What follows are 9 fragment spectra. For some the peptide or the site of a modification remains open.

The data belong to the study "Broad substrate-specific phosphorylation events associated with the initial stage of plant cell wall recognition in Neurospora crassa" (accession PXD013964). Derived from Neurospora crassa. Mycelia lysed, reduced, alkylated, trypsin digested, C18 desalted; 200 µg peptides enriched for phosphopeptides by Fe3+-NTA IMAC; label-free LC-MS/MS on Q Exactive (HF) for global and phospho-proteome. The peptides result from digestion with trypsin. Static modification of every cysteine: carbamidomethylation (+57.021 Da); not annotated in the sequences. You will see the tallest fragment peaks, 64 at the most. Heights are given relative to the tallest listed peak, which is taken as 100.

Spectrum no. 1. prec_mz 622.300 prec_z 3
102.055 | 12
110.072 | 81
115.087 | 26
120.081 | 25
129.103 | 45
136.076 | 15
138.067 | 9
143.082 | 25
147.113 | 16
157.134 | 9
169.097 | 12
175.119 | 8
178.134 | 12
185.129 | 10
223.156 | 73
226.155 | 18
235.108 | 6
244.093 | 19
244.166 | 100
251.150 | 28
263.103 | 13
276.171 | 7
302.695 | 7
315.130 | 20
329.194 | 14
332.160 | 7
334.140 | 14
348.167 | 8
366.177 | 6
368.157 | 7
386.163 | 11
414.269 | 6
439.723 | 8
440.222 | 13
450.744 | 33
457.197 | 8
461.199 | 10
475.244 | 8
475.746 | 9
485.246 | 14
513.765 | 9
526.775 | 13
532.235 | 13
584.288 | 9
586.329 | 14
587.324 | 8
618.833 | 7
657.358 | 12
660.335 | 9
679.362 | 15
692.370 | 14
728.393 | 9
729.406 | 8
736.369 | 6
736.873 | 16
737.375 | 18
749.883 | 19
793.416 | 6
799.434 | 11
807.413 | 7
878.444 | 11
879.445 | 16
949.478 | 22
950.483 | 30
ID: HIDFALTS(ph)PFGGGRPGR
Certainty: 85%
Also possible: -
Interpreted peaks:
175.119: y1
329.194: y3
450.744: y9 2+
251.150: b2
366.177: b3
584.288: b5
348.167: b3-H2O
679.362: b6-H2O
223.156: a2
334.140: int. DFA
110.072: imm. H
120.081: imm. F

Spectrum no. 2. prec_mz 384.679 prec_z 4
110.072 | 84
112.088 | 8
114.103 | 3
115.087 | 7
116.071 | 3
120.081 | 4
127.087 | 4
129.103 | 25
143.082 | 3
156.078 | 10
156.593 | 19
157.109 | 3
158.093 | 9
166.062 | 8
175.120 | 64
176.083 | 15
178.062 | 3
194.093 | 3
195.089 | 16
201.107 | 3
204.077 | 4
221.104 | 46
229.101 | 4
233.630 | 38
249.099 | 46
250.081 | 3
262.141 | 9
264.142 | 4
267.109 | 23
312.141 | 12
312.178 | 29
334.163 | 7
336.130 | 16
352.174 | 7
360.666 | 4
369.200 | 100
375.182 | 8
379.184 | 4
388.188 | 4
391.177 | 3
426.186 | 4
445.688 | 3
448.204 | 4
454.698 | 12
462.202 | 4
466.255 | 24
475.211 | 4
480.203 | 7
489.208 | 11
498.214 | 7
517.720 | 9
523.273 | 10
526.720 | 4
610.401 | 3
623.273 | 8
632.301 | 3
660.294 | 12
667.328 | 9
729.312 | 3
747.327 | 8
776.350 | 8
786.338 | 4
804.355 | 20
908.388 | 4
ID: EHSMRPMGSGPGHR
Certainty: 99%
Also possible: -
Interpreted peaks:
175.120: y1
312.178: y2
156.593: y2 2+
369.200: y3
466.255: y4
233.630: y4 2+
523.273: y5
262.141: y5 2+
667.328: y7
267.109: b2
157.109: y1-H2O
158.093: y1-NH3
352.174: y3-NH3
391.177: y8-NH3 2+
249.099: b2-H2O
336.130: b3-H2O
623.273: b5-H2O
312.141: b5-H2O 2+
360.666: b6-H2O 2+
426.186: b7-H2O 2+
908.388: b8-H2O
454.698: b8-H2O 2+
498.214: b9-H2O 2+
526.720: b10-H2O 2+
195.089: int. GH
201.107: int. PM-CO
229.101: int. PM
375.182: int. SMR
110.072: imm. H
112.088: imm. R-NH3

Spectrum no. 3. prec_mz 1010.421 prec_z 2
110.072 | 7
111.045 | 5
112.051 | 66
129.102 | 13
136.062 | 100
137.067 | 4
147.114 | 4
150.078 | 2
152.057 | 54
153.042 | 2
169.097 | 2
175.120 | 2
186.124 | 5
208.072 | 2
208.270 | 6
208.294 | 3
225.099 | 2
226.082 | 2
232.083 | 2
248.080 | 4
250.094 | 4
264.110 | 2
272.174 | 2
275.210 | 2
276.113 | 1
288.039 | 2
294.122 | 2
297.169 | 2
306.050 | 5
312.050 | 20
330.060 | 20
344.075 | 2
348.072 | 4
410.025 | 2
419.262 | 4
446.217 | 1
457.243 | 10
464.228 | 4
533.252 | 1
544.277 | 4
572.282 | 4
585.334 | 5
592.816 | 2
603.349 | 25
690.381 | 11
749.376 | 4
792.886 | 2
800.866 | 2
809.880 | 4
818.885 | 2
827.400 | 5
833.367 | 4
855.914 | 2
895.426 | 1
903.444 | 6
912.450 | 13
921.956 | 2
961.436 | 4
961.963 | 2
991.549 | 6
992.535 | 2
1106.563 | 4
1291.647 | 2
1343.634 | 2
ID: LGS(ph)SHS(ph)NADSTLSPSSGKK
Certainty: 75%
Also possible: LGSS(ph)HS(ph)NADSTLSPSSGKK - 20%
Localization is not certain.
Interpreted peaks for the first candidate:
147.114: y1
275.210: y2
419.262: y4
603.349: y6
690.381: y7
991.549: y10
1106.563: y11
1291.647: y13
129.102: y1-H2O
585.334: y6-H2O
749.376: y15-H3PO4 2+
792.886: y16-H3PO4 2+
833.367: y16-NH3 2+
464.228: b5-H3PO4
961.436: p-H3PO4 2+
110.072: imm. H

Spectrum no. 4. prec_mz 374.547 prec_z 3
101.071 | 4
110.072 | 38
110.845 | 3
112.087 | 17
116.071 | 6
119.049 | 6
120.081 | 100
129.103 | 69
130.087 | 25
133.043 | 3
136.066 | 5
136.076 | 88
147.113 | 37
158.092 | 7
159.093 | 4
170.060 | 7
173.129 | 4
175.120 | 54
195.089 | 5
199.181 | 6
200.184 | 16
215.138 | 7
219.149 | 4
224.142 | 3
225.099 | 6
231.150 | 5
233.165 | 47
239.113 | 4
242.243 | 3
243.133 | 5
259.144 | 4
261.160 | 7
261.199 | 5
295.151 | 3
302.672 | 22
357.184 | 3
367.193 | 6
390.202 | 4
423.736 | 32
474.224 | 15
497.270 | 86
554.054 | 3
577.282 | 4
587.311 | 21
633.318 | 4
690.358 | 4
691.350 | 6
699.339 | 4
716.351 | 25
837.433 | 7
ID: KFIEICRR
Certainty: 99%
Also possible: -
Interpreted peaks:
175.120: y1
302.672: y4 2+
367.193: y5 2+
423.736: y6 2+
497.270: y7 2+
158.092: y1-NH3
474.224: y3-NH3
587.311: y4-NH3
716.351: y5-NH3
259.144: b2-NH3
215.138: int. IE-CO
233.165: int. FI-CO
243.133: int. IE
261.160: int. FI
390.202: int. FIE
112.087: imm. R-NH3
120.081: imm. F
133.043: imm. C(cam)

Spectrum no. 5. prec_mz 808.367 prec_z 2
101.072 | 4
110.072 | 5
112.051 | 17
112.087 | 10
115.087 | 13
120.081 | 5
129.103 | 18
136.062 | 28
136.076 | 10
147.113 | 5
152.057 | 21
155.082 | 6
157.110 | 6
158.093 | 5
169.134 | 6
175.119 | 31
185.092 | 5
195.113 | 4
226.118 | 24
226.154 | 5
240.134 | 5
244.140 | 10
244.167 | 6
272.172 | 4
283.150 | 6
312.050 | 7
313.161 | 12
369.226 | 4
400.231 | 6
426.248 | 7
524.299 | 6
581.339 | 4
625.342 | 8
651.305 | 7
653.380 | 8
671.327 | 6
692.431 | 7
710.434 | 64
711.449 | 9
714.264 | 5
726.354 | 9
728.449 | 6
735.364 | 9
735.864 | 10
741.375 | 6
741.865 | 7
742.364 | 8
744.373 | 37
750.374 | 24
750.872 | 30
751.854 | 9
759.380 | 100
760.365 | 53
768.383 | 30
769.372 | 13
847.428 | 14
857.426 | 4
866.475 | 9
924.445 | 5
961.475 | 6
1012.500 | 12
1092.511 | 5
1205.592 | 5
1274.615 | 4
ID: RSS(ph)LMNPVGASSSSR
Certainty: 90%
Also possible: RS(ph)SLMNPVGASSSSR - 10%
Localization is not certain.
Interpreted peaks for the first candidate:
175.119: y1
651.305: y7
750.374: y8
847.428: y9
961.475: y10
1092.511: y11
1205.592: y12
244.140: b2
157.110: y1-H2O
158.093: y1-NH3
1274.615: y13-H3PO4
313.161: b3-H3PO4
426.248: b4-H3PO4
671.327: b6-H3PO4
768.383: b7-H3PO4
759.380: p-H3PO4 2+
112.087: imm. R-NH3

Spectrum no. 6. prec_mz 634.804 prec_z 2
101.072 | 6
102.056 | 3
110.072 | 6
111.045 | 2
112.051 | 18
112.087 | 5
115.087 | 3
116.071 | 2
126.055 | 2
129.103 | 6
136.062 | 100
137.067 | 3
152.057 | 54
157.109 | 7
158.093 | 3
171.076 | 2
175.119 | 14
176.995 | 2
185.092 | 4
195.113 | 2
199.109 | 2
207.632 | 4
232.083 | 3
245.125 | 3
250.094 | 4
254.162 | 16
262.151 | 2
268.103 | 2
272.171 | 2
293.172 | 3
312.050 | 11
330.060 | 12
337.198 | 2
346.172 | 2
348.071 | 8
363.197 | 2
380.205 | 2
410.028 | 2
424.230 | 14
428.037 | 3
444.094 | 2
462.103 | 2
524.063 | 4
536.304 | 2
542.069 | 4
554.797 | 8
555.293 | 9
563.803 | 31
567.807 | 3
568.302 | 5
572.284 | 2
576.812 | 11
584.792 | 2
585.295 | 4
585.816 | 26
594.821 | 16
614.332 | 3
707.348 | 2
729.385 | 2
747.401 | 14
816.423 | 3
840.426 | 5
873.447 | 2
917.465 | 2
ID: RPTS(ph)PSTVTSR
Certainty: 90%
Also possible: RPT(ph)SPSTVTSR - 10%
Localization is not certain.
Interpreted peaks for the first candidate:
175.119: y1
262.151: y2
363.197: y3
747.401: y7
254.162: b2
157.109: y1-H2O
158.093: y1-NH3
245.125: y2-NH3
346.172: y3-NH3
729.385: y7-H2O
816.423: y8-H3PO4
917.465: y9-H3PO4
337.198: b3-H2O
424.230: b4-H3PO4
585.816: p-H3PO4 2+
112.087: imm. R-NH3

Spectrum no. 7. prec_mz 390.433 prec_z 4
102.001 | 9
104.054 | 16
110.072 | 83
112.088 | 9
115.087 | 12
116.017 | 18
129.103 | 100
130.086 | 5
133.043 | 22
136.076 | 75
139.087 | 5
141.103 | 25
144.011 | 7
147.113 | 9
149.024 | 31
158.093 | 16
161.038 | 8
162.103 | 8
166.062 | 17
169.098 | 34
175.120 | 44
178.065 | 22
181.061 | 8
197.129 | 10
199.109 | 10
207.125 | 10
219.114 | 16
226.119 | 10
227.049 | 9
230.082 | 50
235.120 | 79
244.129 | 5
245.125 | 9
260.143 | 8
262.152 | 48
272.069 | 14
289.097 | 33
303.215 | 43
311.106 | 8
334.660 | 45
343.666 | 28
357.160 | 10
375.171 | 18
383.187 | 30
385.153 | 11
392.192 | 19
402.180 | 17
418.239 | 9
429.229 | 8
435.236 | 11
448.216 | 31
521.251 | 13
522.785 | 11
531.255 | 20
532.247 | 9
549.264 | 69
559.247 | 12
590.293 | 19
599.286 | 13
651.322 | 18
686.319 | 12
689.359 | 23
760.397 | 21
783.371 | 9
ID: CQIMKDPHTGESR
Certainty: 99%
Also possible: -
Interpreted peaks:
175.120: y1
262.152: y2
448.216: y4
549.264: y5
686.319: y6
343.666: y6 2+
783.371: y7
392.192: y7 2+
289.097: b2
402.180: b3
158.093: y1-NH3
245.125: y2-NH3
531.255: y5-H2O
334.660: y6-H2O 2+
383.187: y7-H2O 2+
272.069: b2-NH3
385.153: b3-NH3
133.043: a1
207.125: int. PH-CO
235.120: int. PH
244.129: int. KD
260.143: int. MK
375.171: int. MKD
104.054: imm. M
110.072: imm. H
112.088: imm. R-NH3

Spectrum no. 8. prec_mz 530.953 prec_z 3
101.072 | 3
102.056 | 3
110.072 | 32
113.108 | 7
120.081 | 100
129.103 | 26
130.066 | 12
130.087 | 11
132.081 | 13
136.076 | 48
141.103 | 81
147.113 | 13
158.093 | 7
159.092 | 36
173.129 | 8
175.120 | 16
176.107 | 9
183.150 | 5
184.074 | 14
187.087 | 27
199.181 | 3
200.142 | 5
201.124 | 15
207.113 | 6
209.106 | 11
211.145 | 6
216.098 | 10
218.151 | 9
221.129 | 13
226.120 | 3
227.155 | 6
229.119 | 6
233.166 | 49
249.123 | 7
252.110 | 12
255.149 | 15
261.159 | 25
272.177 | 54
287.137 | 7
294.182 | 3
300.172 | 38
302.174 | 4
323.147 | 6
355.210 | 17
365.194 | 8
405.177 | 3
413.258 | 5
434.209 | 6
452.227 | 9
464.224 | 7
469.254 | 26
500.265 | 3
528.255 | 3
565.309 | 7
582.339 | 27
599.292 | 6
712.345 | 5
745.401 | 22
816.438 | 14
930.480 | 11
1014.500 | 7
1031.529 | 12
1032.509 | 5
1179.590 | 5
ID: LWLFTNAYINHAK
Certainty: 99%
Also possible: -
Interpreted peaks:
147.113: y1
218.151: y2
355.210: y3
469.254: y4
582.339: y5
745.401: y6
816.438: y7
930.480: y8
1031.529: y9
300.172: b2
413.258: b3
129.103: y1-H2O
130.087: y1-NH3
200.142: y2-H2O
201.124: y2-NH3
452.227: y4-NH3
565.309: y5-NH3
1014.500: y9-NH3
272.177: a2
209.106: int. HA
216.098: int. TN
221.129: int. FT-CO
233.166: int. LF-CO
249.123: int. FT
252.110: int. NH
261.159: int. LF
287.137: int. TNA
323.147: int. NHA
365.194: int. INH
528.255: int. YINH
110.072: imm. H
120.081: imm. F
136.076: imm. Y
159.092: imm. W

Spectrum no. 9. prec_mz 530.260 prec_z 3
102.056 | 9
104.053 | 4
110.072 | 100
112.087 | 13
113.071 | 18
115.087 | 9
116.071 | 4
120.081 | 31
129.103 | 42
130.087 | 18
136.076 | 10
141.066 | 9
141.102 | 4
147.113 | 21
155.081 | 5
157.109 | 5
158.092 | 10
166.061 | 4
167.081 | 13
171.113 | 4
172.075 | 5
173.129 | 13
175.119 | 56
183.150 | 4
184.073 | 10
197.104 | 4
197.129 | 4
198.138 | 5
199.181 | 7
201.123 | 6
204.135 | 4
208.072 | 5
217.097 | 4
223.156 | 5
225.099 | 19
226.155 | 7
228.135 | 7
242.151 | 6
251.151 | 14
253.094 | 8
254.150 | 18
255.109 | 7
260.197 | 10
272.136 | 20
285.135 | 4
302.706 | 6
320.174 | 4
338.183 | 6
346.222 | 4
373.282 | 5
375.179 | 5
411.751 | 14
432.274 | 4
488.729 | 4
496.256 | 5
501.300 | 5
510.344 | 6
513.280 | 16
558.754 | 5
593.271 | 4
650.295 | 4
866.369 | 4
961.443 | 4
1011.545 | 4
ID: SIFHS(ph)DPISPPRR
Certainty: 35%
Also possible: -
Interpreted peaks:
175.119: y1
411.751: y7 2+
201.123: b2
157.109: y1-H2O
158.092: y1-NH3
173.129: a2
110.072: imm. H
112.087: imm. R-NH3
120.081: imm. F